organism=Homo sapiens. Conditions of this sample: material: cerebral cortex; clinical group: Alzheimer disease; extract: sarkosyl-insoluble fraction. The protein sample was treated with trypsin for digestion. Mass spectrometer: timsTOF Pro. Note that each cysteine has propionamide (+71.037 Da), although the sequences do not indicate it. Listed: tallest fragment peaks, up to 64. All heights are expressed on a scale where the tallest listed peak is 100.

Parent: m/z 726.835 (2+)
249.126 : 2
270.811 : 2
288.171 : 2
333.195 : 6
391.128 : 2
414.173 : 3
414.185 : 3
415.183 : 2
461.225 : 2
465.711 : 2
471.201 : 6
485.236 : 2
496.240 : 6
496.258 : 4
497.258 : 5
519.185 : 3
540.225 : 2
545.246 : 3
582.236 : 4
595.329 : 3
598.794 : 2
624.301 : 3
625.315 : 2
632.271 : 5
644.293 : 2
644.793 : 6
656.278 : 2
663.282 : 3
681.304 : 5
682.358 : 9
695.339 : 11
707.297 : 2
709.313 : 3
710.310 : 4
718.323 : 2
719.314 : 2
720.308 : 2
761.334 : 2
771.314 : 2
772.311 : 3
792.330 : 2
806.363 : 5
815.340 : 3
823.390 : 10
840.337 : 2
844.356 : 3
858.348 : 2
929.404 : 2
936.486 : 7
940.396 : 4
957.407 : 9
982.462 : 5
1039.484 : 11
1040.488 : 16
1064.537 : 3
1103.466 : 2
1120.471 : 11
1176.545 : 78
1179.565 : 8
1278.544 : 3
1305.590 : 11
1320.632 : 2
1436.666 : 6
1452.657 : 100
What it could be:
#1 FEHGGQDSVYWK (firm, 99%)
Elemental formula: C67H89N17O20
Calculated mass: 1451.6470 Da
Cleavages seen: 9 of 11
Residues the ladder does not order: G5-Q6, W11-K12
Assigned peaks:
1452.657	precursor
1176.545	y10
1039.484	y9
1305.590	y11
1120.471	b10
957.407	b9
682.358	y5
471.201	b4
644.793	y11-NH3²⁺
333.195	y2
982.462	y8
940.396	b9-NH3
496.258	y3
595.329	y4
414.173	b3
771.314	b7
249.126	a2
644.293	y11-H2O²⁺
840.337	b8-H2O
656.278	b6
858.348	b8
718.323	precursor-NH3²⁺